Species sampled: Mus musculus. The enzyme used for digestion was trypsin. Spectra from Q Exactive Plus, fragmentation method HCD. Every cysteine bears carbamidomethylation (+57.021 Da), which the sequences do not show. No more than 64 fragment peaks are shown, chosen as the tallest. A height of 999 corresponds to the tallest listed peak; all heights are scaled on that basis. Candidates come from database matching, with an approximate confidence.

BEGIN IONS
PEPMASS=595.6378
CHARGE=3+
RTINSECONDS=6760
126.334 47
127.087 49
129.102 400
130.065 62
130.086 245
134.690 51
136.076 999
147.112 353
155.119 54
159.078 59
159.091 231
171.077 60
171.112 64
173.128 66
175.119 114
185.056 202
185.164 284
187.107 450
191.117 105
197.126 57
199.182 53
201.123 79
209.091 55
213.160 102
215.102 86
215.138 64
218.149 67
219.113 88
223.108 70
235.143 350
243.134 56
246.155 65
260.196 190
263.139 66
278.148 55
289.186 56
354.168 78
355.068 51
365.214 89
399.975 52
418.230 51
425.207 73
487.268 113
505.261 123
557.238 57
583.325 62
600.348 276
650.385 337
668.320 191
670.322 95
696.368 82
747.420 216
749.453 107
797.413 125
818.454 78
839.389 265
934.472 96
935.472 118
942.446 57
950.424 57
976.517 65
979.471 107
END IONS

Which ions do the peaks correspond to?
y1 147.112
y2 218.149
y3 289.186
y4 418.230
y5 505.261
y6 668.320
y8 839.389
b1 155.119
b4 487.268
b5 600.348
b6 747.420
b7 818.454
y1-H2O 129.102
y1-NH3 130.086
y2-NH3 201.123
y9-NH3 950.424
b5-NH3 583.325
Imm-Y 136.076

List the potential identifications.
#1 [Delta:H(2)C(2)]-KFNALFAQGNYSEAAK | strong

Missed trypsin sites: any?
Uncut after K1; total 1.